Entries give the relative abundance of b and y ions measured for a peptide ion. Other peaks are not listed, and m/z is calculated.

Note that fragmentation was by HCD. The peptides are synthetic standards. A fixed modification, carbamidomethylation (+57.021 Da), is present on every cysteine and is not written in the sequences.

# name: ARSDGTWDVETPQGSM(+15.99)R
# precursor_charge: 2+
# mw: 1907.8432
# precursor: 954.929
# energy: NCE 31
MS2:
(175.119, 154) "y1"
(228.146, 41) "b2"
(430.204, 938) "b4"
(691.319, 82) "y6"
(774.353, 46) "b7"
(792.367, 218) "y7"
(889.380, 999) "b8"
(921.409, 64) "y8"
(1020.478, 526) "y9"
(1117.491, 287) "b10"
(1218.539, 154) "b11"
(1479.653, 225) "y13"
//

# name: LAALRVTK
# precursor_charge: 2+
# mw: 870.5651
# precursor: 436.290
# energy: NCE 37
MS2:
(147.113, 118) "y1"
(185.128, 393) "b2"
(248.160, 62) "y2"
(256.166, 68) "b3"
(344.229, 74) "y6 2+"
(347.229, 41) "y3"
(379.748, 107) "y7 2+"
(503.330, 95) "y4"
(525.351, 85) "b5"
(616.414, 192) "y5"
(624.419, 8) "b6"
(687.451, 939) "y6"
(725.467, 24) "b7"
(758.488, 999) "y7"
//

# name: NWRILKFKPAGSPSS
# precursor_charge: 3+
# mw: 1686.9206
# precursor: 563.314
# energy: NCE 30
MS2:
(106.050, 224) "y1"
(193.082, 31) "y2"
(229.119, 8) "b3 2+"
(285.661, 5) "b4 2+"
(290.135, 221) "y3"
(301.130, 12) "b2"
(342.203, 6) "b5 2+"
(377.167, 14) "y4"
(406.250, 8) "b6 2+"
(457.231, 21) "b3"
(479.785, 22) "b7 2+"
(543.832, 82) "b8 2+"
(570.315, 42) "b4"
(592.359, 16) "b9 2+"
(616.356, 26) "y12 2+"
(627.877, 33) "b10 2+"
(656.388, 65) "b11 2+"
(683.399, 83) "b5"
(694.406, 6) "y13 2+"
(699.904, 999) "b12 2+"
(730.373, 19) "y8"
(748.430, 20) "b13 2+"
(791.946, 349) "b14 2+"
(811.494, 41) "b6"
(877.441, 12) "y9"
(958.562, 24) "b7"
(1005.536, 7) "y10"
(1086.657, 17) "b8"
//

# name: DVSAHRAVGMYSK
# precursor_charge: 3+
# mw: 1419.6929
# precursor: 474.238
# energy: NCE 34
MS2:
(147.113, 166) "y1"
(199.108, 24) "y3 2+"
(215.103, 146) "b2"
(234.145, 208) "y2"
(302.135, 25) "b3"
(333.670, 10) "b6 2+"
(369.188, 20) "b7 2+"
(397.208, 87) "y3"
(418.722, 15) "b8 2+"
(447.233, 39) "b9 2+"
(456.242, 43) "y8 2+"
(512.753, 21) "b10 2+"
(524.771, 159) "y9 2+"
(528.249, 21) "y4"
(560.290, 153) "y10 2+"
(585.270, 86) "y5"
(603.806, 999) "y11 2+"
(653.340, 15) "y12 2+"
(666.332, 11) "b6"
(684.339, 23) "y6"
(755.376, 19) "y7"
(893.459, 9) "b9"
(911.477, 14) "y8"
(1024.499, 17) "b10"
//